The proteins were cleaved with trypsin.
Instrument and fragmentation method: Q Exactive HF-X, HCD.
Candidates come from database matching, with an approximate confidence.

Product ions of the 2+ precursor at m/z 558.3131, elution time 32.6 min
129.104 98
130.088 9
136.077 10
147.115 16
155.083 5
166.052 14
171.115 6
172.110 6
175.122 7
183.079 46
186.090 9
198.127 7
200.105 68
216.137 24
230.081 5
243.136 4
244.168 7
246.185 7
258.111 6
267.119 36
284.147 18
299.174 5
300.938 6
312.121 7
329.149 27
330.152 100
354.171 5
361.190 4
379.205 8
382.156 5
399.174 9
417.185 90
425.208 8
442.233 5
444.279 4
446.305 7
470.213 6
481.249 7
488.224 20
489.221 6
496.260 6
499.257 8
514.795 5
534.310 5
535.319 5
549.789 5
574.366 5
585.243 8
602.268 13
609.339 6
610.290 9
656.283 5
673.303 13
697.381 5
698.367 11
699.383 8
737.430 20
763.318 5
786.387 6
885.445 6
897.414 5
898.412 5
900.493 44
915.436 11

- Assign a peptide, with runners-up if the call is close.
    SKYYQSIVK (99%)

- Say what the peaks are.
  - y1-H2O, 129.104
- y7, 900.493
- b2, 216.137
- y6, 737.430
- y1, 147.115
- immonium Y, 136.077
- y1-NH3, 130.088
- b3, 379.205
- y2, 246.185
- b2-H2O, 198.127
- y4, 446.305
- y5, 574.366
- y7-NH3++, 442.233
- y8++, 514.795
- b3-H2O, 361.190

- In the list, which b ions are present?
  b2 and b3.

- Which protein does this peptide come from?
  Uncharacterized protein (KII88_07275, A0AB35G042, Leuconostoc gelidum), residues 63 to 71; the same sequence is also encoded elsewhere (other genes: 1).

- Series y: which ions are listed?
  y1, y2, y4, y5, y6, y7 and y8.

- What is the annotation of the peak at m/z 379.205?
  What appears at m/z 379.205 is b3, namely the first 3 residues (SKY), charge 1+.